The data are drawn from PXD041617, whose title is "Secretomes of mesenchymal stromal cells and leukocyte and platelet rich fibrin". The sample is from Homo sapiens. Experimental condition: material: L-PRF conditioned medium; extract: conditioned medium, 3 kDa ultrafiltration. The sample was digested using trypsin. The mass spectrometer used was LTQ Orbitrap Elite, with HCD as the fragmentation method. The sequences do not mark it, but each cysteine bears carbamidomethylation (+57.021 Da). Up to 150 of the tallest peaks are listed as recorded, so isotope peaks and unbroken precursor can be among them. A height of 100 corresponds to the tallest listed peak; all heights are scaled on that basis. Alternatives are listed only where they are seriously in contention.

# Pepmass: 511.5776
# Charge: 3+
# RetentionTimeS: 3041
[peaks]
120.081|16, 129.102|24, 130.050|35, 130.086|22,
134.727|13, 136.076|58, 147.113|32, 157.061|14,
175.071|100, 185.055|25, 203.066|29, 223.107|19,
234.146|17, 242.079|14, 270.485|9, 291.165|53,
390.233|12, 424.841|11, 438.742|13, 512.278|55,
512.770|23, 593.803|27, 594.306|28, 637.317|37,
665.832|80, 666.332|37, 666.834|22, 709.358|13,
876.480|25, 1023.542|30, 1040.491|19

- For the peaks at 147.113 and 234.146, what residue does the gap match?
  The two peaks differ by 87.033; this matches serine (S), residue mass 87.032.

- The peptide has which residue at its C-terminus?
  That is lysine (K).

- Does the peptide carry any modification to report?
  Nope.

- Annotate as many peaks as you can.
  y1 147.113
y2 234.146
y3 291.165
y4 390.233
y8 876.480
y8^2+ 438.742
y9 1023.542
y10^2+ 593.803
y11^2+ 637.317
y12^2+ 665.832
y13^2+ 709.358
b2 203.066
y1-H2O 129.102
y1-NH3 130.086
b2-H2O 185.055
b3-H2O 242.079
a2 175.071
F immonium 120.081
Y immonium 136.076
y10^2+ isotope 594.306
y12^2+ isotope 666.332
y12^2+ 2nd isotope 666.834

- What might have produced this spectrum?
  DSGSYFCRGLVGSK
Probability correct: 0.99

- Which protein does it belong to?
  Low affinity immunoglobulin gamma Fc region receptor III-B (FCGR3B, O75015), residues 166 to 179.

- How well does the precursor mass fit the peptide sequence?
  By calculation the m/z is 511.5769, which means an error of +1.3 ppm.

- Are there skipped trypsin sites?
  1, located after R8.

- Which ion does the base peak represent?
  The signal at m/z 175.071 corresponds to a2, namely the first 2 residues (DS), charge 1+, minus CO.